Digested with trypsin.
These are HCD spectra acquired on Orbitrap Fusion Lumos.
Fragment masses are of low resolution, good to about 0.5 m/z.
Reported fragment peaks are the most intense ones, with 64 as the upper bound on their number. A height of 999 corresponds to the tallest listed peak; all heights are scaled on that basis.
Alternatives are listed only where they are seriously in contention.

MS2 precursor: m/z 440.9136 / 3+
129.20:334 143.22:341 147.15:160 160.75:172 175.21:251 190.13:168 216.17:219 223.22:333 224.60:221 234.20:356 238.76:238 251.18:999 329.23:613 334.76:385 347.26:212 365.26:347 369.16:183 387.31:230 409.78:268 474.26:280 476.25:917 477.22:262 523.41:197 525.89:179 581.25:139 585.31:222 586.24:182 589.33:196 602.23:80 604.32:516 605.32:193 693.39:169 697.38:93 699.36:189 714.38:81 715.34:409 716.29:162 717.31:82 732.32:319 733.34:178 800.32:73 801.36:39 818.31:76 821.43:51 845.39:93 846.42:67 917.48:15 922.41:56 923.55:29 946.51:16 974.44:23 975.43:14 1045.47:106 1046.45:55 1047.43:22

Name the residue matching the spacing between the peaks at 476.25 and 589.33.
Between the peaks lies a gap of 113.08, matching leucine or isoleucine (L/I), for which the residue mass is 113.08.

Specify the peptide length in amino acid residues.
The peptide has 11 residues.

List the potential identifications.
HIPQLQEQLSK
Assignment confidence: 99%

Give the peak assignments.
mz,ion
147.15,y1+ +K
234.20,y2+ +S
347.26,y3+ +L
604.32,y5+ +EQ
732.32,y6+ +Q
845.39,y7+ +L
251.18,b2+ +HI
476.25,b4+ +PQ
238.76,b4++
589.33,b5+ +L
974.44,b8+ +QEQ
129.20,y1-H2O+
216.17,y2-H2O+
329.23,y3-H2O+
714.38,y6-H2O+
699.36,b6-H2O+
223.22,a2+
477.22,b4+ M+1
605.32,y5+ M+1
733.34,y6+ M+1
975.43,b8+ M+1

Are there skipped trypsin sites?
No missed cleavages.

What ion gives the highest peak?
The m/z 251.18 peak is b2+, meaning the first 2 residues (HI), charge 1+.

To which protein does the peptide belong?
Rho guanine nucleotide exchange factor 12 (Arhgef12, Q8R4H2), residues 245 to 255.

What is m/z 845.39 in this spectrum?
m/z 845.39 represents y7+, namely the last 7 residues (LQEQLSK), charge 1+.